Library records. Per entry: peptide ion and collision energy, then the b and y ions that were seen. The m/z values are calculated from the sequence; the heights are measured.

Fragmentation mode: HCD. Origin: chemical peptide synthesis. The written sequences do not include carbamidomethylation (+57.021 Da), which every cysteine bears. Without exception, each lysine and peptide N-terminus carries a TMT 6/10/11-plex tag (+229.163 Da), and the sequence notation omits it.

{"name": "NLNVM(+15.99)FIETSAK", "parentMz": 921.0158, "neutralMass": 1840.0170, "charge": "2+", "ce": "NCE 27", "mz": [376.276, 670.409, 457.297, 571.340, 635.393, 764.435, 344.213, 534.345, 1024.588, 447.313, 877.519, 1171.623, 817.444, 964.512, 1077.596, 1206.639, 1384.734, 1497.818], "intensity": [1000, 1000, 889, 889, 889, 778, 667, 667, 556, 444, 444, 444, 333, 333, 333, 333, 222, 111], "ion": ["y1", "b4", "b2", "b3", "y4", "y5", "b1", "y3", "y7", "y2", "y6", "y8", "b5", "b6", "b7", "b8", "y10", "y11"]}

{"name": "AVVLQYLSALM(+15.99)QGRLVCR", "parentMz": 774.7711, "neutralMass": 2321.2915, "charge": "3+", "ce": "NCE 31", "mz": [740.487, 175.119, 400.276, 499.344, 301.207, 903.550, 962.019, 612.428, 912.485, 1011.553, 1074.597, 994.582, 1016.634, 855.943, 888.506, 945.048, 760.425, 335.150, 547.302, 1174.703, 1287.787, 434.218, 653.840, 1103.666, 444.745, 610.324, 380.716], "intensity": [1000, 835, 658, 603, 548, 548, 548, 425, 384, 356, 329, 288, 274, 219, 219, 219, 192, 178, 178, 151, 137, 110, 110, 110, 96, 82, 68], "ion": ["b5", "y1", "b2", "b3", "b1", "b6", "y16^2", "b4", "y15^2", "y17^2", "b17^2", "b16^2", "b7", "y14^2", "b14^2", "b15^2", "y6", "y2", "y4", "b9", "b10", "y3", "y11^2", "b8", "y7^2", "y10^2", "y6^2"]}

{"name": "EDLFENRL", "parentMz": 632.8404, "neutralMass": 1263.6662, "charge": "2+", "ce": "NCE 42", "mz": [474.240, 587.324, 402.246, 734.392, 678.357, 791.441, 863.435, 359.213, 977.478, 906.468, 288.203, 567.293, 132.102, 531.289], "intensity": [1000, 640, 380, 380, 330, 260, 210, 200, 90, 70, 40, 40, 30, 30], "ion": ["b2", "b3", "y3", "b4", "y5", "y6", "b5", "b1", "b6", "y7", "y2", "b7^2", "y1", "y4"]}

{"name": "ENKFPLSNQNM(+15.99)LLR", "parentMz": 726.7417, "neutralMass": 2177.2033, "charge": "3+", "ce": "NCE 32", "mz": [489.295, 594.363, 175.119, 415.760, 815.951, 758.930, 637.879, 694.901, 359.213, 889.469, 1201.636, 537.821, 910.506, 977.582, 991.499, 1002.553, 946.011, 401.287, 473.256, 904.467, 288.203, 601.322, 662.365, 790.424, 830.514, 853.485, 1104.583, 1348.704], "intensity": [1000, 477, 354, 292, 292, 200, 185, 185, 138, 138, 138, 123, 92, 92, 92, 92, 62, 46, 46, 46, 31, 31, 31, 31, 31, 15, 15, 15], "ion": ["b4^2", "b6^2", "y1", "b3^2", "b10^2", "b9^2", "b7^2", "b8^2", "b1", "b11^2", "y10", "b5^2", "y13^2", "b4", "y8", "b13^2", "b12^2", "y3", "b2", "y7", "y2", "y10^2", "y5", "y6", "b3", "y12^2", "y9", "y11"]}

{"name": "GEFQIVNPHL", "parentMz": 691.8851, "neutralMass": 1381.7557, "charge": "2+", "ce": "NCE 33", "mz": [366.214, 1017.557, 691.361, 269.161, 804.445, 903.514, 626.338, 480.257, 416.234, 563.303, 579.325, 287.192], "intensity": [1000, 820, 690, 560, 550, 460, 260, 110, 90, 90, 50, 20], "ion": ["y3", "b7", "b4", "y2", "b5", "b6", "b9^2", "y4", "b2", "b3", "y5", "b1"]}

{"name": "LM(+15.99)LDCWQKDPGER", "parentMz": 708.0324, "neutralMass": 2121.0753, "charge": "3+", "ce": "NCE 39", "mz": [458.236, 175.119, 343.254, 832.931, 702.848, 490.290, 718.401], "intensity": [1000, 130, 70, 30, 20, 10, 10], "ion": ["y4", "y1", "b1", "b9^2", "y9^2", "b2", "b4"]}

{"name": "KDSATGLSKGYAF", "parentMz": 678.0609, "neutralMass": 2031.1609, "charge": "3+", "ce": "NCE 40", "mz": [351.731, 509.800, 395.247, 901.498, 566.342, 481.290, 430.766, 702.455, 609.858, 1071.604, 166.086, 814.466, 1018.593, 1131.677, 237.123, 1172.651, 1330.720, 860.524, 587.428, 1218.709, 294.218, 788.487, 816.998, 961.572, 1014.582, 1243.688], "intensity": [1000, 440, 330, 220, 210, 190, 170, 170, 120, 120, 110, 100, 100, 90, 80, 80, 80, 60, 50, 50, 40, 40, 40, 40, 40, 40], "ion": ["b2^2", "b6^2", "b3^2", "y6", "b7^2", "b5^2", "b4^2", "b2", "b8^2", "y8", "y1", "y5", "b6", "b7", "y2", "y9", "y11", "b4", "b1", "b8", "b1^2", "b9^2", "b10^2", "b5", "y7", "y10"]}

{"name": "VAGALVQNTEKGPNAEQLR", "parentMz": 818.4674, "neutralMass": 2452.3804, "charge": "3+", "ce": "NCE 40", "mz": [528.334, 641.418, 175.119, 329.239, 457.297, 884.458, 740.487, 400.276, 416.262, 827.437, 1241.716, 616.341, 288.203, 621.362, 785.472, 1083.600, 545.304, 1212.679, 919.530, 982.588, 1471.807, 1585.850, 736.407, 1370.759, 685.883, 730.384, 857.458, 963.534, 1027.563, 1140.142, 1812.977, 813.983, 906.992], "intensity": [1000, 860, 640, 590, 420, 360, 330, 280, 230, 170, 120, 110, 80, 80, 70, 70, 60, 60, 50, 50, 50, 50, 40, 40, 30, 30, 30, 30, 30, 30, 30, 20, 20], "ion": ["b4", "b5", "y1", "b1", "b3", "y8", "b6", "b2", "y3", "y7", "y9", "y5", "y2", "y9^2", "b11^2", "b17^2", "y4", "b10", "b14^2", "b8", "y11", "y12", "y11^2", "y10", "y10^2", "y6", "y13^2", "y15^2", "y17^2", "b18^2", "y14", "b12^2", "y14^2"]}

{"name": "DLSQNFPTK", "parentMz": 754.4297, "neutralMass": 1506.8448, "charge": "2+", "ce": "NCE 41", "mz": [574.376, 345.197, 787.415, 376.276, 673.372, 545.313, 458.281, 721.445, 934.483, 835.488, 477.323, 1050.578, 1163.662, 963.546, 418.247], "intensity": [1000, 790, 630, 380, 320, 300, 280, 250, 240, 120, 100, 70, 50, 40, 20], "ion": ["y3", "b1", "b5", "y1", "b4", "b3", "b2", "y4", "b6", "y5", "y2", "y7", "y8", "y6", "y5^2"]}

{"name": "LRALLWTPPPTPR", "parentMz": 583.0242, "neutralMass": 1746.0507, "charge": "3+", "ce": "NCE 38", "mz": [664.378, 567.325, 542.347, 332.692, 284.166, 491.824, 470.272, 398.784, 765.425, 175.119, 590.874, 796.561, 1083.688, 272.172, 342.242, 250.181, 982.640, 951.505, 683.477, 235.640, 285.700, 639.400, 738.450, 343.254, 373.219, 383.216, 499.355, 570.393, 1064.589], "intensity": [1000, 740, 660, 600, 520, 410, 350, 220, 170, 130, 120, 110, 110, 100, 90, 80, 70, 60, 50, 40, 40, 40, 40, 30, 20, 20, 20, 10, 10], "ion": ["y6", "y5", "b7^2", "y6^2", "y5^2", "b6^2", "y4", "b5^2", "y7", "y1", "b8^2", "b5", "b7", "y2", "b4^2", "b2^2", "b6", "y8", "b4", "y4^2", "b3^2", "b9^2", "b11^2", "b1", "y3", "y7^2", "b2", "b3", "y9"]}

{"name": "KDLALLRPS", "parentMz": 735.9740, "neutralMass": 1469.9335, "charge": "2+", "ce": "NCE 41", "mz": [443.792, 769.493, 500.334, 702.455, 203.103, 886.576, 587.428, 815.539, 999.660, 556.876, 634.926, 1112.744, 359.204, 884.520, 656.409, 472.288, 585.372, 683.453], "intensity": [1000, 750, 710, 660, 520, 400, 270, 240, 190, 180, 160, 120, 110, 110, 100, 90, 70, 70], "ion": ["b4^2", "y7", "b5^2", "b2", "y2", "b4", "b1", "b3", "b5", "b6^2", "b7^2", "b6", "y3", "y8", "y6", "y4", "y5", "b8^2"]}

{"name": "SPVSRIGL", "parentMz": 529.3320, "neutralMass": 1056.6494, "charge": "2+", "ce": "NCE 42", "mz": [317.202, 513.323, 741.462, 378.732, 189.123, 600.355, 132.102, 463.785, 545.341, 302.207, 414.255, 644.409, 458.309, 371.235, 435.274], "intensity": [1000, 950, 850, 630, 340, 300, 200, 170, 140, 90, 90, 90, 80, 40, 30], "ion": ["b1", "b3", "y7", "b5^2", "y2", "b4", "y1", "b7^2", "y5", "y3", "b2", "y6", "y4", "y7^2", "b6^2"]}

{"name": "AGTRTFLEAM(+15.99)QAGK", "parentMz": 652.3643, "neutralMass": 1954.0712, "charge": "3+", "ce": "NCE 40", "mz": [433.297, 504.334, 553.314, 632.393, 615.378, 120.081, 588.832, 376.276, 1105.620, 1176.657, 308.192, 301.207, 488.793, 716.425, 432.250, 459.276, 662.350, 358.229, 358.716, 863.494, 976.578, 217.152, 316.700, 670.858, 779.428, 850.465, 726.379, 827.943], "intensity": [1000, 980, 860, 500, 450, 400, 380, 340, 300, 180, 170, 150, 140, 140, 110, 110, 90, 80, 80, 70, 70, 50, 50, 30, 30, 30, 20, 20], "ion": ["y2", "y3", "b8^2", "y4", "b4", "Imm-F", "b9^2", "y1", "b8", "b9", "b4^2", "b1", "b7^2", "b5", "b6^2", "b3", "b10^2", "b2", "b5^2", "b6", "b7", "y2^2", "y4^2", "y10^2", "y5", "y6", "b11^2", "y13^2"]}

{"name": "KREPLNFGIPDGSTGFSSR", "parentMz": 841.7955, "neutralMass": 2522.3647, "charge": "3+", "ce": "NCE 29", "mz": [798.374, 1010.454, 863.506, 700.924, 757.466, 175.119, 436.790, 505.731, 598.879, 1175.134, 1180.559, 672.414, 372.268, 654.321, 541.858, 1014.568, 1327.628, 1400.841, 1513.926, 1651.807, 262.151, 294.218, 553.273, 587.428, 892.017, 935.533, 1123.538, 1441.671, 349.183], "intensity": [1000, 887, 660, 585, 490, 321, 226, 170, 170, 151, 113, 94, 76, 76, 57, 57, 57, 57, 57, 57, 38, 38, 38, 38, 38, 38, 38, 38, 19], "ion": ["y8", "y10", "b11^2", "b8^2", "b9^2", "y1", "b3^2", "y10^2", "b6^2", "b18^2", "y12", "b7^2", "b2^2", "y6", "b5^2", "b15^2", "y13", "b8", "b9", "y16", "y2", "b1^2", "y5", "b1", "b12^2", "b13^2", "y11", "y14", "y3"]}